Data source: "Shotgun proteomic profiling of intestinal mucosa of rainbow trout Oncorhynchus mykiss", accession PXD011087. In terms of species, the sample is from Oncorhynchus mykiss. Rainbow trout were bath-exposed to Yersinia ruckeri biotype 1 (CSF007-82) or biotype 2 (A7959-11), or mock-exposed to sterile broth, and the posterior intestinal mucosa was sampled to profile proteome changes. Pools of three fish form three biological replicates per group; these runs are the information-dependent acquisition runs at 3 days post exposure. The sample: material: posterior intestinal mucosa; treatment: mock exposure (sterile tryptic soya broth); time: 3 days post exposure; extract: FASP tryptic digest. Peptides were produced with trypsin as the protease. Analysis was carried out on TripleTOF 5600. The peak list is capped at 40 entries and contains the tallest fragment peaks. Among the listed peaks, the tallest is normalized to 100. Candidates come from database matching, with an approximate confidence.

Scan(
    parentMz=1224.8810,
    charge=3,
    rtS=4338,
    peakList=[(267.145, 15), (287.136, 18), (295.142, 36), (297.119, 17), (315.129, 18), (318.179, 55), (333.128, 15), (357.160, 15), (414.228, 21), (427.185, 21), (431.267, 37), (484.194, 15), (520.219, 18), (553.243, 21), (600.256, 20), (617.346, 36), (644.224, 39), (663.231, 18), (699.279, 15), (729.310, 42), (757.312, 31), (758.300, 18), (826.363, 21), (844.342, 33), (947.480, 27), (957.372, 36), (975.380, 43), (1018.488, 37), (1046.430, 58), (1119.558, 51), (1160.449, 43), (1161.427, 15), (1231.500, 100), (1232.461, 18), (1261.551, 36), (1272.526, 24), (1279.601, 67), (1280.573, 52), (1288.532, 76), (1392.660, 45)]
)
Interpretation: HTGMGC(cam)LSMANAGPNTNGSQFFIC(cam)TANTDWLNGK
P(correct): 0.90
Other candidates: -
Elemental formula: C154H234N46O51S4
Calculated mass: 3671.6014 Da
Share of listed intensity explained: 64%
Neutral mass: 3671.621 Da
Ions assigned: 287.136: internal-TAN, 295.142: internal-FF, 318.179: y(3), 414.228: y(4)-NH3, 431.267: y(4), 484.194: b(5), 617.346: y(5), 644.224: b(6), 757.312: b(7), 844.342: b(8), 957.372: b(9)-H2O, 975.380: b(9), 1018.488: y(9), 1046.430: b(10), 1119.558: y(10), 1160.449: b(11), 1231.500: b(12), 1261.551: y(11)-H2O, 1288.532: b(13), 1392.660: y(12)